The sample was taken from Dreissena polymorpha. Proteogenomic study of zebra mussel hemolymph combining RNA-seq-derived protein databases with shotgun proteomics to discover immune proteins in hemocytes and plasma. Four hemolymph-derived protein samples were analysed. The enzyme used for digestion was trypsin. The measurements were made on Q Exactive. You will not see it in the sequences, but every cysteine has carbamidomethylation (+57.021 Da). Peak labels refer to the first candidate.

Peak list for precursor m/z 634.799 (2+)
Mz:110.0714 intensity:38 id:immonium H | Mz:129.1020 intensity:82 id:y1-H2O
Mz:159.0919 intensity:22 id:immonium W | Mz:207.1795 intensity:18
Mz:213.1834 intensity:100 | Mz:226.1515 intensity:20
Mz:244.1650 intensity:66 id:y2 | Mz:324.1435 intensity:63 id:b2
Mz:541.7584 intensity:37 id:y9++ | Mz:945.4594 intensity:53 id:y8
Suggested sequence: WHDEEKEAPK (0.90)
PTMs: none | Molecular formula: C56H81N15O19 | Monoisotopic mass: 1267.5833 Da | Cleavages seen: 3 of 9 | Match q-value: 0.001 | From protein: SH3 domain-containing protein (DPMN_053026, A0A9D4CMY5) | Protein positions: 400-409 | Protein's organism: Dreissena polymorpha | Measured neutral mass: 1267.583 Da | Residues whose order the peaks leave open: D3-A8, P9-K10